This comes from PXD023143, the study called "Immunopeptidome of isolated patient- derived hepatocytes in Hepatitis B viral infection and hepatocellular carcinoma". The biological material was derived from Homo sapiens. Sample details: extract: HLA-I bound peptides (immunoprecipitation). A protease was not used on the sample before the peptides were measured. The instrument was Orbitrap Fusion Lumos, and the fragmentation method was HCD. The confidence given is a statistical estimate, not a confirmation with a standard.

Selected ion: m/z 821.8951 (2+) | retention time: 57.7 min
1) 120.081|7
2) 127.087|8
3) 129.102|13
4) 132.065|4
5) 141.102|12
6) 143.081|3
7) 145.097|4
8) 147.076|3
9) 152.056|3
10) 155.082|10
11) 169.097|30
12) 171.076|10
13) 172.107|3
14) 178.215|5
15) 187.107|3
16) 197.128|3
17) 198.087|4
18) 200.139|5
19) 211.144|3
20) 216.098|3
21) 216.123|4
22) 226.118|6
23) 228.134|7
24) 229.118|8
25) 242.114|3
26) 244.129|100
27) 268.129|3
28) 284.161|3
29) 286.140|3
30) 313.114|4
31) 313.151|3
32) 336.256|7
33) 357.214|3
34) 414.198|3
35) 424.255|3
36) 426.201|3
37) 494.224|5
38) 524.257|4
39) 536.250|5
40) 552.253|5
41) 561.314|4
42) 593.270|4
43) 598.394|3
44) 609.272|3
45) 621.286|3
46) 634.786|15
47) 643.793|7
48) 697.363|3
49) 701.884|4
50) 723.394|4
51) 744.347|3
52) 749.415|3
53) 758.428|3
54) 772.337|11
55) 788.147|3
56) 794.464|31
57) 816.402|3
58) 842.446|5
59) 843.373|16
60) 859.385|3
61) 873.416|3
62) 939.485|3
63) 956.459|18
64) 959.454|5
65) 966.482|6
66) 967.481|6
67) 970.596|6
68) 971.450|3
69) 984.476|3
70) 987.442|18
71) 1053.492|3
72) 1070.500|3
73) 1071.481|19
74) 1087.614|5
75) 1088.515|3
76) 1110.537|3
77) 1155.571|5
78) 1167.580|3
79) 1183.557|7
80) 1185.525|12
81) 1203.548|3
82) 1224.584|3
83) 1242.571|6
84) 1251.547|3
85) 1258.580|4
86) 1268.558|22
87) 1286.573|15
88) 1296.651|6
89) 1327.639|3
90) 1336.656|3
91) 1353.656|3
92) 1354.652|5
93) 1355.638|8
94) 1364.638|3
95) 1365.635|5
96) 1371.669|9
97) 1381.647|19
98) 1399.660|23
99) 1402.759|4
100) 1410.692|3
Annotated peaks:
y2 +AG	147.076
y3 +P	244.129
y4 +L	357.214
b5	552.253
b6 +G	609.272
b7 +Y	772.337
b8 +A	843.373
b9 +L	956.459
b10 +D	1071.481
b10 2+	536.250
b11 +N	1185.525
b11 2+	593.270
b12 +T	1286.573
b12 2+	643.793
b13 +L	1399.660
y3-H2O	226.118
b2-H2O	155.082
b12-H2O	1268.558
b12-H2O 2+	634.786
b13-H2O	1381.647
a2	145.097
a5	524.257
a7	744.347
a12	1258.580
a13	1371.669
internal PA-CO	141.102
internal PA	169.097
internal NT-H2O	198.087
internal LP	211.144
internal NT	216.098
internal LD	229.118
internal ALDN	414.198
Candidate: TAQNHGYALDNTLPAG, secure, 99%
Elemental formula: C70H107N21O25
Calculated mass: 1641.7747 Da
Error: +0.6 ppm
Intensity explained: 55%
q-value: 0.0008
Organism: Homo sapiens
Measured neutral mass: 1641.776 Da
Order taken from the database: T1-H5, A15-G16
Looks chimeric with: SMANRGQNQPVLNIT/2 at m/z 821.92, with b8 859.385, b9 987.442, b11 1183.557, b12 1296.651, b13 1410.692